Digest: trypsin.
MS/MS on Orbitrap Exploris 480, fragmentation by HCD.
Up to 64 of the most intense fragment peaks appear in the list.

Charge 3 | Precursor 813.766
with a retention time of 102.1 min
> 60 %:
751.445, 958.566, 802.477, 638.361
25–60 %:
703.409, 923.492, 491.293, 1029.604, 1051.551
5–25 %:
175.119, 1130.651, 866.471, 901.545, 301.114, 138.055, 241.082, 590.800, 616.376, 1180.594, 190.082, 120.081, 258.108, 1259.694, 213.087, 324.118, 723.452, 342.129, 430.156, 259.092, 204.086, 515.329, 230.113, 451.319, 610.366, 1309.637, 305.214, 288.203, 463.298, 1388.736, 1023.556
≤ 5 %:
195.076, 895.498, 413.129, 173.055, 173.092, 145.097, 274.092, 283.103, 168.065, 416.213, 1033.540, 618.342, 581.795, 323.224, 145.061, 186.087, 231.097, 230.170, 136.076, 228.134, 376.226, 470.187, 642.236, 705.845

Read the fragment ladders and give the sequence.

Converting the precursor at m/z 813.766 (3+) to neutral mass gives 2438.276 Da.

The y-ion series, read from the C-terminus, with a start of 19.018 (water plus a proton):
y1 175.119: +156.101 = R
y2 288.203: +113.084 = L/I
y4 515.329: +227.126 = possibly A + R, or L/I + N, or Q + V (order not shown)
y5 616.376: +101.047 = T
y6 703.409: +87.033 = S
y7 802.477: +99.068 = V
y8 901.545: +99.068 = V
y9 958.566: +57.021 = G
y10 1029.604: +71.038 = A
y11 1130.651: +101.047 = T
y12 1259.694: +129.043 = E
y13 1388.736: +129.042 = E
Delta mass, final y ion to intact peptide (MH+): 1050.55 = an unassigned stretch

Reading the b ions from the N-terminus, with a proton (1.007) as the start:
b1 491.293: +490.286 = W with the terminal +304.21
b2 638.361: +147.068 = F
b3 751.445: +113.084 = L/I
b4 866.471: +115.026 = a gap consistent with D
b5 923.492: +57.021 = G
b6 1051.551: +128.059 = Q
b7 1180.594: +129.043 = E
b8 1309.637: +129.043 = E

Together the steps give (tmtpro)-WFL<gap 115.026>GQEETAGVVST<gap 227.126>LR, with each open stretch written as its mass. Leu and Ile weigh the same, so both are written L.

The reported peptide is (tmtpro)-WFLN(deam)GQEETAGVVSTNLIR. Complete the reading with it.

115.026 = N(deam) (calculated 115.027)
227.126 = NL (calculated 227.127)
The peptide's calculated mass is 2438.277 Da.

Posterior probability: 99%
Explained peaks: 120.081 = immonium F, 145.061 = internal-N(deam)G-CO, 145.097 = internal-TA-CO, 173.055 = internal-N(deam)G, 173.092 = internal-TA, 175.119 = y_1, 186.087 = internal-GQ, 213.087 = internal-ET-H2O, 228.134 = internal-NL, 230.113 = internal-TAG, 231.097 = internal-ET, 241.082 = internal-EE-H2O, 258.108 = internal-QE, 259.092 = internal-EE, 288.203 = y_2, 301.114 = internal-N(deam)GQ, 305.214 = whole tag, 416.213 = internal-STNL, 430.156 = internal-N(deam)GQE, 463.298 = a_1, 491.293 = b_1, 515.329 = y_4, 610.366 = a_2, 616.376 = y_5, 638.361 = b_2, 703.409 = y_6, 723.452 = a_3, 751.445 = b_3, 802.477 = y_7, 866.471 = b_4, 895.498 = a_5, 901.545 = y_8, 923.492 = b_5, 958.566 = y_9, 1023.556 = a_6, 1029.604 = y_10, 1033.540 = b_6-H2O, 1051.551 = b_6, 1130.651 = y_11, 1180.594 = b_7, 1259.694 = y_12, 1309.637 = b_8, 1388.736 = y_13